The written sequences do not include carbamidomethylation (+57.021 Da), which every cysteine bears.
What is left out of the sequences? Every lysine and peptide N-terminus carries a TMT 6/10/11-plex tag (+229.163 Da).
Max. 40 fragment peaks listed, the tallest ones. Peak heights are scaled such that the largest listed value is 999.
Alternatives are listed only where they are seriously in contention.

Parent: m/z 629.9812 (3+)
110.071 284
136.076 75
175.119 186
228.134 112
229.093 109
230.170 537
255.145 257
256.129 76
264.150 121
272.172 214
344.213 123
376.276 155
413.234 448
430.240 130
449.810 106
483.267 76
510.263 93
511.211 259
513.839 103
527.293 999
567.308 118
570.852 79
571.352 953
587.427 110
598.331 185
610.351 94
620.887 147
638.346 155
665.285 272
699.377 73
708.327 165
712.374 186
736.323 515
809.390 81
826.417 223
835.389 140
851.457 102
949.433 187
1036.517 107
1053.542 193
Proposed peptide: NS(+79.97)PGAVGGLNNAPGTPR (high)
Monoisotopic mass: 1886.9203 Da
Intensity explained: 74%
Bond coverage: 13 of 16
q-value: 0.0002
From protein: Single stranded DNA binding protein 4 (Ssbp4, G3V8L4)
Location: 348-364
Protein's organism: Rattus norvegicus
Observed mass: 1886.922 Da
Residues whose order the peaks leave open: P3-G4, G14-T15
Fragment ions: 175.12 y1, 228.13 internal LN, 229.09 internal NN, 230.17 cleaved tag, 255.15 y2-NH3, 256.13 internal PGT, 264.15 y5^2, 272.17 y2, 344.21 b1, 413.23 b2-H3PO4, 430.24 y4, 510.26 y5-NH3, 511.21 b2, 527.29 y5, 567.31 b4-H3PO4, 598.33 y6, 638.35 b5-H3PO4, 665.29 b4, 708.33 a5, 712.37 y7, 736.32 b5, 809.39 y8-NH3, 826.42 y8, 835.39 b6, 851.46 b8-H3PO4, 949.43 b8, 1036.52 y11-NH3, 1053.54 y11

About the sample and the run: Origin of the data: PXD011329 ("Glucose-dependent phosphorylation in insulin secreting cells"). Sample species: Rattus norvegicus. The sample: strain: INS-1E; material: cell lysate; medium: Krebs-Ringer bicarbonate HEPES buffer; extract: TiO2 phosphopeptide-enriched; multiplexed conditions: high glucose 16.7 mM and low glucose 2.5 mM at 5, 30 and 60 min. Digestion of the proteins employed trypsin. Tandem mass spectra were obtained on LTQ Orbitrap Elite.